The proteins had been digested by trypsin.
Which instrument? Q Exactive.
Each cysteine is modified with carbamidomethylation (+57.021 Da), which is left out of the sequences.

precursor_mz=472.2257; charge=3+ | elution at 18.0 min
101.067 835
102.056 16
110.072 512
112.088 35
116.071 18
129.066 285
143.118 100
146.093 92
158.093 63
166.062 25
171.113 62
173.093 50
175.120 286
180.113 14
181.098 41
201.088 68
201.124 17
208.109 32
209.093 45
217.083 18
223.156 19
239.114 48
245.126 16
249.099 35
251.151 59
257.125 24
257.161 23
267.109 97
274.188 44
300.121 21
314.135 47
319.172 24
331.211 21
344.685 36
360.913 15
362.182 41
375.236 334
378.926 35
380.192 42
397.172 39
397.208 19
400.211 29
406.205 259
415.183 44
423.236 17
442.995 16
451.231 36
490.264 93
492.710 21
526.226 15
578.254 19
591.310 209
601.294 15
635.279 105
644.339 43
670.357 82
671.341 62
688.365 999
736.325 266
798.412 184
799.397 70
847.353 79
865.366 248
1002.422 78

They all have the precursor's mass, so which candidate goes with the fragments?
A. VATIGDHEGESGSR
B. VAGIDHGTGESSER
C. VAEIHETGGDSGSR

(C)
Matched ions (b and y): 4 for A, 2 for B and 9 for C.

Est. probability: 99%
Peaks accounted for: [(110.072, "imm(H)"), (175.120, "y1"), (736.325, "y8"), (406.205, "y4"), (865.366, "y9"), (635.279, "y7"), (143.118, "a2"), (847.353, "y9-H2O"), (1002.422, "y10"), (158.093, "y1-NH3"), (171.113, "b2"), (380.192, "int(EIH)"), (362.182, "int(EIH-H2O)"), (451.231, "int(AEIH)"), (112.088, "imm(R-NH3)"), (319.172, "y3"), (492.710, "y10-H2O(2+)"), (578.254, "y6"), (245.126, "y2-NH3"), (102.056, "imm(E)")]
Likely interfering peptide: GAQPTDTVR (2+), giving b2 129.066, b3 257.125, y2 274.188, y3 375.236, y4 490.264, y5 591.310, y6 688.365